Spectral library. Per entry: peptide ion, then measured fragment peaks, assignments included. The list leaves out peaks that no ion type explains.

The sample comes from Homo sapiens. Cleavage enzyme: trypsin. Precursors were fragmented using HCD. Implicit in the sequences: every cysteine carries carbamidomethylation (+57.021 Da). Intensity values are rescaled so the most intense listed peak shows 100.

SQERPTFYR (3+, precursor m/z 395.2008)
112.087 : 3 (imm R-NH3)
120.081 : 9 (imm F)
136.075 : 10 (imm Y)
158.092 : 5 (y1-NH3)
175.119 : 15 (y1)
198.087 : 1 (b2-H2O)
199.071 : 2 (b2-NH3)
216.098 : 11 (b2)
268.139 : 2 (int(ER-H2O))
286.150 : 6 (int(ER))
321.154 : 6 (y2-NH3)
338.182 : 13 (y2)
342.179 : 9 (y5^2+)
411.718 : 4 (y6-NH3^2+)
420.229 : 24 (y6^2+)
468.222 : 2 (y3-NH3)
475.745 : 11 (y7-H2O^2+)
484.253 : 2 (int(ERPT))
484.750 : 100 (y7^2+)
501.242 : 2 (b4)
539.771 : 4 (y8-H2O^2+)
540.266 : 94 (y8-NH3^2+)
548.780 : 26 (y8^2+)
586.297 : 8 (y4)
665.337 : 2 (y5-H2O)
666.329 : 3 (y5-NH3)
683.349 : 35 (y5)
Match confidence: 99%